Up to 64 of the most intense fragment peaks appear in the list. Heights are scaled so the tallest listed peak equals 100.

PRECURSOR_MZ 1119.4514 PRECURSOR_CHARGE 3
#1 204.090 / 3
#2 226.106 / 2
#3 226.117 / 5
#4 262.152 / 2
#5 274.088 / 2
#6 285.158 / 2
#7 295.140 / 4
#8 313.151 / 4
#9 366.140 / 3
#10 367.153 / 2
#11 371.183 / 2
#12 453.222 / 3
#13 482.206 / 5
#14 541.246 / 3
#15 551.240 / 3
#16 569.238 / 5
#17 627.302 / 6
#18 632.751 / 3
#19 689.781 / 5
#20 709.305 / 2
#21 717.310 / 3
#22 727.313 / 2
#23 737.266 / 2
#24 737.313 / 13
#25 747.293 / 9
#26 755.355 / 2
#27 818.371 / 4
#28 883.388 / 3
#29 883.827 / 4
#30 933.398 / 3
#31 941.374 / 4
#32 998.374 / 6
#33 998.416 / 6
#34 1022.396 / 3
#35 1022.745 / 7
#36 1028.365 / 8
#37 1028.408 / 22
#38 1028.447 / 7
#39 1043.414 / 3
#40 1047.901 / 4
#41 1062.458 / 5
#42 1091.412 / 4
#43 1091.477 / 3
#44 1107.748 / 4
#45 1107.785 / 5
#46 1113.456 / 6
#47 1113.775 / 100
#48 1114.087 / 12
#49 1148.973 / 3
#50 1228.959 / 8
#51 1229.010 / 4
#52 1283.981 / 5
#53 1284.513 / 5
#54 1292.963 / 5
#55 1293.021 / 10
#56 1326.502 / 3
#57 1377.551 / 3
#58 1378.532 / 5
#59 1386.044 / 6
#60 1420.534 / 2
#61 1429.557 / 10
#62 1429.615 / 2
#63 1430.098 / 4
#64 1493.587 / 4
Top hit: C[Carbamidomethyl]IPQSWQC[Carbamidomethyl]DSVNDC[Carbamidomethyl]LDNSDEDTSHC[Carbamidomethyl]ASR (prob. 0.99)
Mods: carbamidomethylation on C1, carbamidomethylation on C8, carbamidomethylation on C14 and carbamidomethylation on C25
Calculated monoisotopic mass: 3355.2871 Da
Precursor mass error: +13.5 ppm
Intensity explained: 59%
Backbone bonds with an ion: 17 of 27
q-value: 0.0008
Assigned peaks:
- 1113.775: parent-NH3+++
- 1028.408: y26+++
- 1429.557: y24++
- 747.293: y13++
- 1228.959: y21++
- 998.374: y17++
- 1386.044: y23++
- 1283.981: y22-H2O++
- 569.238: b5-NH3
- 1292.963: y22++
- 482.206: b4-NH3
- 689.781: y12++
- 1378.532: y12
- 1493.587: y25++
- 313.151: internal PQS
- 818.371: y7
- 295.140: internal PQS-H2O
- 883.827: y15++
- 1091.412: y19++
- 1047.901: y18++
- 883.388: b7-NH3
- 933.398: y8
- 1043.414: b8-NH3
- 632.751: y11++
- 717.310: y6
- 262.152: y2
- 1420.534: y24-H2O++

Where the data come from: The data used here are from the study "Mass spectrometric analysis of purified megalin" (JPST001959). The sample is from Rattus rattus. Megalin was purified from rat tissue and analysed by mass spectrometry to identify co-purified proteins that may be endogenous ligands. The study consists of a single run of the purified megalin preparation. Experimental condition: extract: purified megalin with co-purified proteins. Protease: trypsin. Mass spectrometer: TripleTOF 5600.